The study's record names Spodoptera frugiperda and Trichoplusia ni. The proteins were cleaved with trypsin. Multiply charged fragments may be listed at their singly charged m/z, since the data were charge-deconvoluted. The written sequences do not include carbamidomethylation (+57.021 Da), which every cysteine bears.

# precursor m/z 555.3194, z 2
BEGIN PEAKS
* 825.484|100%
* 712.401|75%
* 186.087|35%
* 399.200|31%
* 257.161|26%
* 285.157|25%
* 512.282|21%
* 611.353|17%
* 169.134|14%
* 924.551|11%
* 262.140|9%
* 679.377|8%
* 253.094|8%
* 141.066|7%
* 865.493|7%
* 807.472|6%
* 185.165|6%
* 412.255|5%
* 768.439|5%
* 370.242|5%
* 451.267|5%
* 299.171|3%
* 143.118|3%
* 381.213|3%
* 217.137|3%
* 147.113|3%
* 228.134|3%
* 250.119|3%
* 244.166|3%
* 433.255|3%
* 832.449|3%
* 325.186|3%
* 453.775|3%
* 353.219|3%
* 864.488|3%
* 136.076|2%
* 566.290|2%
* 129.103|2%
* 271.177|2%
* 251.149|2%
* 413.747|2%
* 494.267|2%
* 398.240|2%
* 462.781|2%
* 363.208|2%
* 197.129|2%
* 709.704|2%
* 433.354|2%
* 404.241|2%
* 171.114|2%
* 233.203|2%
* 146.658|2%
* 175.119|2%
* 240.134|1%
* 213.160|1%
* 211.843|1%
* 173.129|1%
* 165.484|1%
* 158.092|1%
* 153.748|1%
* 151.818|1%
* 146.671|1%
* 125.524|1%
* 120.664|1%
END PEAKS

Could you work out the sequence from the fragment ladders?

The neutral mass calculated from the precursor m/z 555.3194 and charge 2+ is 1108.624 Da.

From a start of water plus a proton (19.018), the y ions read from the C-terminal end:
y1 147.113: +128.095 = K
y2 262.140: +115.027 = D
y3 399.200: +137.060 = H
y4 512.282: +113.082 = L/I
y5 611.353: +99.071 = V
y6 712.401: +101.048 = T
y7 825.484: +113.083 = L/I
y8 924.551: +99.067 = V
Going from the last y ion to the whole peptide (MH+): 185.08 = perhaps A + N, or G + Q (order unknown)

b ions: N-terminus first, starting mass one proton (1.007):
b(n) 186.087: +185.080 = perhaps A + N, or G + Q (order unknown)
b(n) 285.157: +99.070 = V
b(n) 398.240: +113.083 = L/I

That gives <gap 185.080>VLTVLHDK; these steps do not settle the rest. L stands for leucine or isoleucine, which have the same mass.

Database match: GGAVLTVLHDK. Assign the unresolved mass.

185.080 Da is GGA, whose residues add up to 185.080.
Its calculated mass is 1108.624 Da, and the precursor gives 1108.624.

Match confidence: almost certain, 99%
Identified fragments:
- y1-H2O, 129.103
- AV-CO internal, 143.118
- y1, 147.113
- a3, 158.092
- AV internal, 171.114
- VL-CO internal, 185.165
- b3, 186.087
- VL internal, 213.160
- GAV internal, 228.134
- LH internal, 251.149
- HD internal, 253.094
- a4, 257.161
- y2, 262.140
- b4, 285.157
- a5, 370.242
- b5, 398.240
- y3, 399.200
- y7-H2O 2+, 404.241
- TVLH internal, 451.267
- y8-H2O 2+, 453.775
- y8 2+, 462.781
- y4, 512.282
- y5, 611.353
- y6, 712.401
- y7-H2O, 807.472
- y7, 825.484
- y8, 924.551